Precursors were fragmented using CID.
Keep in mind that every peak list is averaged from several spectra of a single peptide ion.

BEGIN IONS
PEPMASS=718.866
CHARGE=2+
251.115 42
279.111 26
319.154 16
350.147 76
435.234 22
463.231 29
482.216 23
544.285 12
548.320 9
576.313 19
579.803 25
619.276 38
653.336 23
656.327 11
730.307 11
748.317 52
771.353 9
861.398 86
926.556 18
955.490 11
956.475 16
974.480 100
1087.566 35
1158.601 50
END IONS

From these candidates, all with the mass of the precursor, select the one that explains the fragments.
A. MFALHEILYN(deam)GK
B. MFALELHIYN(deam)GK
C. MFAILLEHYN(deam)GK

C = MFAILLEHYN(deam)GK. Ion types: b and y; matched: 12 for A, 12 for B and 16 for C.

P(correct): 99%
Marked peaks: 251.115 -> a2 | 279.111 -> b2 | 319.154 -> y3 | 350.147 -> b3 | 435.234 -> a4 | 463.231 -> b4 | 482.216 -> y4 | 544.285 -> y9^2 | 548.320 -> a5 | 576.313 -> b5 | 579.803 -> y10^2 | 619.276 -> y5 | 653.336 -> y11^2 | 730.307 -> y6-18 | 748.317 -> y6 | 861.398 -> y7 | 955.490 -> b8 | 956.475 -> y8-18 | 974.480 -> y8 | 1087.566 -> y9 | 1158.601 -> y10